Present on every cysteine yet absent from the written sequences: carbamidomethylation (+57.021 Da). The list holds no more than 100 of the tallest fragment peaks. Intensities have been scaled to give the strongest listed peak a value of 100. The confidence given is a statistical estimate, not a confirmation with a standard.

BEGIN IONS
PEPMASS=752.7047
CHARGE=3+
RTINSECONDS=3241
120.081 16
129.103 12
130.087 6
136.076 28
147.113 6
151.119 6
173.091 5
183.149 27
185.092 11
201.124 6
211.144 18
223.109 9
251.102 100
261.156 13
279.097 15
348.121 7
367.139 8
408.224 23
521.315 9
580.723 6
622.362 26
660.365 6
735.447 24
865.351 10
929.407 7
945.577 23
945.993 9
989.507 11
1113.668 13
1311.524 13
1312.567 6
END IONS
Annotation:
  147.113 y1
  261.156 y3
  408.224 y4
  521.315 y5
  622.362 y6
  735.447 y7
  945.577 y9
  1113.668 y11
  945.993 y17 2+
  989.507 y18 2+
  279.097 b2
  1311.524 b11
  129.103 y1-H2O
  130.087 y1-NH3
  348.121 b3-H2O
  251.102 a2
  183.149 int(PI-CO)
  185.092 int(SP)
  211.144 int(PI)
  120.081 Imm-F
  136.076 Imm-Y
Peptide call: DYSYEFNHSPAPIITIFGGK
Posterior probability: 0.99
Chemical formula: C106H150N24O31; Theoretical neutral mass: 2255.0899 Da; Precursor mass error: +1.1 ppm; Backbone bonds with an ion: 10 of 19; Neutral mass: 2255.092 Da; Stretches of unproven order: D1-Y2, Y4-S9, P10-A11, P12-I13

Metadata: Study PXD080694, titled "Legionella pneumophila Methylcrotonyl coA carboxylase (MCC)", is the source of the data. The study's record names Legionella pneumophila subsp. pneumophila and Legionella pneumophila subsp. pneumophila str. Philadelphia 1. Digestion protease: trypsin. Acquired on Orbitrap Exploris 240.